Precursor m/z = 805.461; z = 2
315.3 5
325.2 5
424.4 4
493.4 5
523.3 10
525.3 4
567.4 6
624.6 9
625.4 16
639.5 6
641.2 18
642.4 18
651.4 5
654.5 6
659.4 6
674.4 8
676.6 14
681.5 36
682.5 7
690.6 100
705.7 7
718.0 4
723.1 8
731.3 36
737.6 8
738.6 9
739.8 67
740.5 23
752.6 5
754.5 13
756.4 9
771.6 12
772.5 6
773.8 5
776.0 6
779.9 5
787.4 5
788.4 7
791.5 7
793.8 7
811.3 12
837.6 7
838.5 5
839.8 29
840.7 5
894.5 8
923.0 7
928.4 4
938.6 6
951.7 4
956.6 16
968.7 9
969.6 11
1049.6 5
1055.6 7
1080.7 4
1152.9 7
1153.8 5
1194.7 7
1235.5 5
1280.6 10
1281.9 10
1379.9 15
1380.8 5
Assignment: TVIDNVEGKPVQVVL
Match confidence: confident
Alternatives: none close
PTMs: none
Molecular formula: C72H124N18O23
Monoisotopic mass: 1608.9087 Da
Matched intensity: 61%
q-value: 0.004
From protein: Inosineuridine preferring nucleoside hydrolase family protein (ACA1_101060, L8GG65)
Residues: 306-320
Protein's organism: Acanthamoeba castellanii
Order not shown by the fragments: T1-V2, I3-V6, G8-K9, P10-Q12
Explained peaks:
654.5	y_6
839.8	y_8
968.7	y_9
705.7	y_13++
642.4	b_6
771.6	b_7
956.6	b_9
1280.6	b_12
641.2	b_12++
1379.9	b_13
690.6	b_13++
739.8	b_14++
951.7	y_9-NH3
1049.6	y_10-H2O
525.3	b_5-H2O
624.6	b_6-H2O
625.4	b_6-NH3
754.5	b_7-NH3
938.6	b_9-H2O
681.5	b_13-H2O++
731.3	b_14-H2O++
772.5	b_7 isotope
840.7	y_8 isotope
1380.8	b_13 isotope

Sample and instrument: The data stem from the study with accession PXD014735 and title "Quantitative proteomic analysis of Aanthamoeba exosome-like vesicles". The analysed material came from Acanthamoeba castellanii. The sample: strain: ATCC 30010; material: extracellular vesicles from culture supernatant; medium: PYG medium (proteose peptone yeast extract glucose); extract: exosome-like vesicle protein, trypsin digest, desalted. Proteins were proteolysed with trypsin. Fragmentation was carried out by CID, with LTQ Orbitrap as the instrument. MS2 resolution: low (0.5 m/z tolerance).